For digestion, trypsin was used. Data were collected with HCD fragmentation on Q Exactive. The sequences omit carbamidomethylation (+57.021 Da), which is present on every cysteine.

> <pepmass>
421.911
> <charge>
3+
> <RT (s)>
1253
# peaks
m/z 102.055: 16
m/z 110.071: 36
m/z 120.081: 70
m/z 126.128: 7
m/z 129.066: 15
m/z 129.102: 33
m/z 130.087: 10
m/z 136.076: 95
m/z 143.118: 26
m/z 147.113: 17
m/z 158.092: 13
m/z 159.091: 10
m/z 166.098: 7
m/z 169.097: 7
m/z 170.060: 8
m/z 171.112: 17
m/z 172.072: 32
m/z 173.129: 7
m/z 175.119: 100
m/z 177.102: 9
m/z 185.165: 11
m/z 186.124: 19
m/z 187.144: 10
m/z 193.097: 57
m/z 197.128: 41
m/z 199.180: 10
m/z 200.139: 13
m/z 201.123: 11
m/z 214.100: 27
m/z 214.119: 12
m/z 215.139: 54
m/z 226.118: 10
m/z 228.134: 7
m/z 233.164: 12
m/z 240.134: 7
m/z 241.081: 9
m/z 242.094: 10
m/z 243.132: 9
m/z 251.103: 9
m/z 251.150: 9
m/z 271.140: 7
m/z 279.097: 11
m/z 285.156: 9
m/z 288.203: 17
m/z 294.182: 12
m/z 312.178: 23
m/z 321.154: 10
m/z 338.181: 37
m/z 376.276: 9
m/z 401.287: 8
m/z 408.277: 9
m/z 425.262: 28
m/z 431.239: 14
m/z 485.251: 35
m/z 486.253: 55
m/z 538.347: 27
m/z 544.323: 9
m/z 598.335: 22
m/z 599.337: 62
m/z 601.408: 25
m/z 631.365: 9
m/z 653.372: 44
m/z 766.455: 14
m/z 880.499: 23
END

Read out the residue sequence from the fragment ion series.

Precursor at m/z 421.911 and 3+, hence neutral mass 1262.711 Da.

Beginning at water plus a proton (19.018), read the y ions from the C-terminus:
y1 175.119: +156.101 = R
y2 312.178: +137.059 = H
y3 425.262: +113.084 = L/I
y4 538.347: +113.085 = L/I
y5 653.372: +115.025 = D
y6 766.455: +113.083 = L/I
y7 880.499: +114.044 = N
MH+ exceeds the last y ion by 383.22, corresponding to an open gap

Series: b; read from: N-terminus; start: a proton (1.007):
b2 171.112: +170.105 = a gap that may be A + V, or G + L/I (this step gives no order)
b3 285.156: +114.044 = N

From b 285.156, y 880.499 and the neutral mass: 99.07 = V

Together the steps give [170.105]NVNLDLLHR, with each open stretch written as its mass. L is written for L/I.

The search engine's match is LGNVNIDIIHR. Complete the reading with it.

170.105 = LG (calculated 170.106)
Its calculated mass is 1262.710 Da, and the precursor gives 1262.711.

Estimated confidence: 0.99
Fragment ions: 175.119 -> y1+, 653.372 -> y5+, 110.071 -> Imm-H, 425.262 -> y3+, 538.347 -> y4+, 143.118 -> a2+, 312.178 -> y2+, 880.499 -> y7+, 171.112 -> b2+, 766.455 -> y6+, 158.092 -> y1-NH3+, 285.156 -> b3+, 271.140 -> int. GNV